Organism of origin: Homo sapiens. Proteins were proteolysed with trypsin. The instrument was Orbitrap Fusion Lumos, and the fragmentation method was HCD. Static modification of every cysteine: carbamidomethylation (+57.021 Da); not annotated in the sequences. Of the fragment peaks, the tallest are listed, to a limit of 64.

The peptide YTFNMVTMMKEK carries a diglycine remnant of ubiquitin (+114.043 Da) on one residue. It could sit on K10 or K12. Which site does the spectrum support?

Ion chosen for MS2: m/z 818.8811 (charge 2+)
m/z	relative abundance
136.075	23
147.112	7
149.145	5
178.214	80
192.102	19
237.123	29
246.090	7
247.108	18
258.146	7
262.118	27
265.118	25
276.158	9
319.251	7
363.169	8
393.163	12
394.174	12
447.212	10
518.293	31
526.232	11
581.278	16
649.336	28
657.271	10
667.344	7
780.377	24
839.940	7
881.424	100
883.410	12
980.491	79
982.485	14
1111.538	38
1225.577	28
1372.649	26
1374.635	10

Fits K10, not K12: y1 at 147.112 and y2 at 276.158. The peptide is YTFNMVTMMK[GG]EK; the site is K10.

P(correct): 0.99
Matched peaks:
147.112	y1
276.158	y2
518.293	y3
649.336	y4
780.377	y5
881.424	y6
980.491	y7
1111.538	y8
1225.577	y9
1372.649	y10
265.118	b2
526.232	b4
657.271	b5
258.146	y2-18
247.108	b2-18
394.174	b3-18
237.123	a2
246.090	internal-NM
262.118	internal-FN
363.169	internal-TFN
393.163	internal-FNM
136.075	immonium Y